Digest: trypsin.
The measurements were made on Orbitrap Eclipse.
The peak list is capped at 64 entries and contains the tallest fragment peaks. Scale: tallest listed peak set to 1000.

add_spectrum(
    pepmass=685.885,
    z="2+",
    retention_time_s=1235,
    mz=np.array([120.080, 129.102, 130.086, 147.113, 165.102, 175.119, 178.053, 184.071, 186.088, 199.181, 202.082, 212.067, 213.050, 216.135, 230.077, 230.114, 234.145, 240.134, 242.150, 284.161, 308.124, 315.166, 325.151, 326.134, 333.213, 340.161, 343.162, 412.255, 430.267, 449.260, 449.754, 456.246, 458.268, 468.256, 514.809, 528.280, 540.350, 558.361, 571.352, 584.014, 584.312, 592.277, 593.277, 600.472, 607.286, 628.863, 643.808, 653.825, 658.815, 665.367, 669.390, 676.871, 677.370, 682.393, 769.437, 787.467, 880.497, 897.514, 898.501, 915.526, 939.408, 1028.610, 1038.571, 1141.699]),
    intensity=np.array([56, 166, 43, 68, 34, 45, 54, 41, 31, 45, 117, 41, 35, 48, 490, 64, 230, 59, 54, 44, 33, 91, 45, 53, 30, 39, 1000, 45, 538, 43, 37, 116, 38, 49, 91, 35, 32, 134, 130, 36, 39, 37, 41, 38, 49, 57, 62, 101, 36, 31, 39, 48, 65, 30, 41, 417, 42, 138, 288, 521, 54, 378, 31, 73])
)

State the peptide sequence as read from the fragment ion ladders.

Precursor: m/z 685.885; charge: 2+; neutral mass: 1369.755 Da.

y ions, from the C-terminus, starting at water plus a proton (19.018):
y1 147.113: +128.095 = K
y2 234.145: +87.032 = S
y3 333.213: +99.068 = V
y4 430.267: +97.054 = P
y5 558.361: +128.094 = K
y7 787.467: +229.106 = a gap that fits Q + T (order open)
y8 915.526: +128.059 = Q
y9 1028.610: +113.084 = L/I
y10 1141.699: +113.089 = L/I
Step from the last y ion to MH+: 229.06 = a gap that fits D + N (order open)

b fragments, read from the N-terminus, starting with one proton (1.007):
b2 230.077: +229.070 = a gap that fits D + N (order open)
b3 343.162: +113.085 = L/I
b4 456.246: +113.084 = L/I

What the steps support is [gap 229.070]LLQ[gap 229.106]KPVSK; they leave the rest open. Read L as L or I.

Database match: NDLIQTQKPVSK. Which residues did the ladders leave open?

229.070: ND, 229.070 by calculation
229.106: TQ, 229.106 by calculation
The peptide's calculated mass is 1369.757 Da.

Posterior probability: 99%
Peak annotations:
y(1)-H2O 129.102
y(1)-NH3 130.086
y(1) 147.113
a(2) 202.082
b(2)-H2O 212.067
b(2)-NH3 213.050
y(2)-H2O 216.135
b(2) 230.077
internal QT 230.114
y(2) 234.145
internal IQ 242.150
internal PVS 284.161
a(3) 315.166
b(3)-H2O 325.151
b(3)-NH3 326.134
y(3) 333.213
b(3) 343.162
y(4)-H2O 412.255
y(4) 430.267
y(8)-H2O++ 449.260
y(8)-NH3++ 449.754
b(4) 456.246
y(8)++ 458.268
y(9)++ 514.809
y(5)-H2O 540.350
y(5) 558.361
y(10)++ 571.352
y(11)++ 628.863
y(6)-NH3 669.390
precursor-NH3++ 677.370
y(7) 787.467
y(8)-H2O 897.514
y(8)-NH3 898.501
y(8) 915.526
y(9) 1028.610
y(10) 1141.699